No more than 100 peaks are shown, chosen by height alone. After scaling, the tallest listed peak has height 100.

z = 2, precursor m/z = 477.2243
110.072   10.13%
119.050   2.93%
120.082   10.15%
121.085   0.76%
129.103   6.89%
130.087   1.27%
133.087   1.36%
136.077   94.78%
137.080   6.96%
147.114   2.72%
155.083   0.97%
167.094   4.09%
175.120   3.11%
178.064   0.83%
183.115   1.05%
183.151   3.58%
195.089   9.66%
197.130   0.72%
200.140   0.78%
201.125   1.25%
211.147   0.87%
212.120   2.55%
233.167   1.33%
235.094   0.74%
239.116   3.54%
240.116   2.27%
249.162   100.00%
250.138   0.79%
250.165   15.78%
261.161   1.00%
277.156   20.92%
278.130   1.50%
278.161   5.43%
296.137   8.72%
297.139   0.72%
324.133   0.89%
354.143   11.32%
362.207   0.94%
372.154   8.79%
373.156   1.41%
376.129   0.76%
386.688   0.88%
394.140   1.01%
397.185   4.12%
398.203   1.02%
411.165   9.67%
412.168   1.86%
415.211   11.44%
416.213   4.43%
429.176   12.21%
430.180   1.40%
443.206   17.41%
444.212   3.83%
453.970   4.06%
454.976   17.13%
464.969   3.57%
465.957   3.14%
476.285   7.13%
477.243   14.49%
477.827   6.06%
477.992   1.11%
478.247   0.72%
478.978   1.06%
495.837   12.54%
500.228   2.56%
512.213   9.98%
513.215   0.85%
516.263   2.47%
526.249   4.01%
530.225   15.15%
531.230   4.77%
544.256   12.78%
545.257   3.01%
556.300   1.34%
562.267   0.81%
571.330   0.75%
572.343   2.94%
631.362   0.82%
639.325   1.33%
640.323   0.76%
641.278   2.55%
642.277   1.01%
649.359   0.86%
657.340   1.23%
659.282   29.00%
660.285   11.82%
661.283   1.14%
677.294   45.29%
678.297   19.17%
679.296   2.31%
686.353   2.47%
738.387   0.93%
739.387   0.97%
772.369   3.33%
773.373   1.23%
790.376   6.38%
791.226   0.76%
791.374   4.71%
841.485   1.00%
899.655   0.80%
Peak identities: 235.094 y(2) +TN(+0.98), 372.154 y(3) +H, 429.176 y(4) +G, 530.225 y(5) +T, 677.294 y(6) +F, 790.376 y(7) +L, 277.156 b(2) +YL, 354.143 y(3)-H2O, 411.165 y(4)-H2O, 512.213 y(5)-H2O, 659.282 y(6)-H2O, 772.369 y(7)-H2O, 386.688 y(7)-H2O 2+, 249.162 a(2), 167.094 int(GH-CO), 195.089 int(GH), 233.167 int(LF-CO), 239.116 int(HT), 261.161 int(LF), 296.137 int(TGH), 362.207 int(LFT), 397.185 int(TGHT), 443.206 int(FTGH), 110.072 imm H, 120.082 imm F, 136.077 imm Y, 121.085 imm F M+1, 137.080 imm Y M+1, 250.165 a(2) M+1, 278.161 b(2) M+1, 297.139 int(TGH) M+1, 373.156 y(3) M+1, 412.168 y(4)-H2O M+1, 430.180 y(4) M+1, 444.212 int(FTGH) M+1, 513.215 y(5)-H2O M+1, 531.230 y(5) M+1, 660.285 y(6)-H2O M+1, 661.283 y(6)-H2O M+2, 678.297 y(6) M+1, 679.296 y(6) M+2, 773.373 y(7)-H2O M+1, 791.374 y(7) M+1
Candidate peptides:
#1 YLFTGHTN(+0.98) (0.99)
Modified residues: deamidation on N8; Theoretical neutral mass: 952.4290 Da; Backbone bonds with an ion: 6 of 7; Protein: BTB/POZ domain-containing protein KCTD3 (KCTD3, Q9Y597); Organism: Homo sapiens

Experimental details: Derived from Homo sapiens. Fragmentation technique: HCD.